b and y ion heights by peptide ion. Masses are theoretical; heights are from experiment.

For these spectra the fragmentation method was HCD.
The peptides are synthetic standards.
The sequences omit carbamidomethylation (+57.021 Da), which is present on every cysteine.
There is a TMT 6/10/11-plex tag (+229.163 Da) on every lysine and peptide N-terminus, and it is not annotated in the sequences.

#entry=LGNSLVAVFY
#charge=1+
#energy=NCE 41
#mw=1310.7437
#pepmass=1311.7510
peak_mz|Relative|Ion
343.25|240|b1
400.28|200|b2
514.32|579|b3
601.35|999|b4
714.43|709|b5
813.50|360|b6
884.54|140|b7

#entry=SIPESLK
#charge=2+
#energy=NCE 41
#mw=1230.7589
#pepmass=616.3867
peak_mz|Relative|Ion
317.20|999|b1
376.28|350|y1
401.75|20|y5(2+)
430.29|420|b2
489.36|110|y2
576.39|270|y3
656.38|80|b4
705.43|90|y4
743.41|90|b5
802.49|749|y5
856.50|40|b6
915.57|60|y6

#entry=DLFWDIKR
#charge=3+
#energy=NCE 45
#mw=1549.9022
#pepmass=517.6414
peak_mz|Relative|Ion
175.12|739|y1
266.69|30|y2(2+)
323.23|519|y3(2+)
345.20|999|b1
380.75|40|y4(2+)
458.28|679|b2
473.79|40|y5(2+)
532.38|20|y2
547.32|50|y6(2+)
603.86|120|y7(2+)
605.35|500|b3
645.46|50|y3
760.49|40|y4
791.43|70|b4
906.46|430|b5
946.57|60|y5
1019.54|30|b6
1093.64|40|y6

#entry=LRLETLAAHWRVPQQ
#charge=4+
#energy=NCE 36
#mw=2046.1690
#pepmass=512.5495
peak_mz|Relative|Ion
147.08|290|y1
250.18|40|b2(2+)
275.14|20|y2
343.25|40|b1
371.24|70|b4(2+)
372.19|100|y3
412.25|70|b9(3+)
421.77|90|b5(2+)
471.26|20|y4
474.28|30|b10(3+)
475.75|60|y7(2+)
478.31|180|b6(2+)
513.83|779|b7(2+)
526.31|919|b11(3+)
549.35|999|b8(2+)
559.34|220|b12(3+)
591.69|170|b13(3+)
617.88|150|b9(2+)
627.36|120|y5
634.37|529|b14(3+)
710.92|20|b10(2+)
788.97|20|b11(2+)
813.44|260|y6
838.50|30|b12(2+)
955.61|20|b6
1026.65|40|b7
1097.69|90|b8

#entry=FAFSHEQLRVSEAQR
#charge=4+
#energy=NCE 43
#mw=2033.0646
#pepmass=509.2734
peak_mz|Relative|Ion
175.12|470|y1
303.18|40|y2
374.21|290|y3
377.24|649|b1
410.22|70|b5(2+)
423.23|30|y7(2+)
448.28|999|b2
451.57|110|y11(3+)
474.74|90|b6(2+)
479.78|70|y8(2+)
480.58|10|y12(3+)
503.26|70|y4
511.28|10|b11(3+)
538.77|80|b7(2+)
543.80|240|y9(2+)
554.29|20|b12(3+)
590.29|220|y5
595.34|430|b3
608.33|440|y10(2+)
673.36|10|b9(2+)
676.86|120|y11(2+)
682.38|290|b4
689.36|140|y6
720.37|90|y12(2+)
793.91|20|y13(2+)
819.44|10|b5
829.42|50|y14(2+)
830.94|20|b12(2+)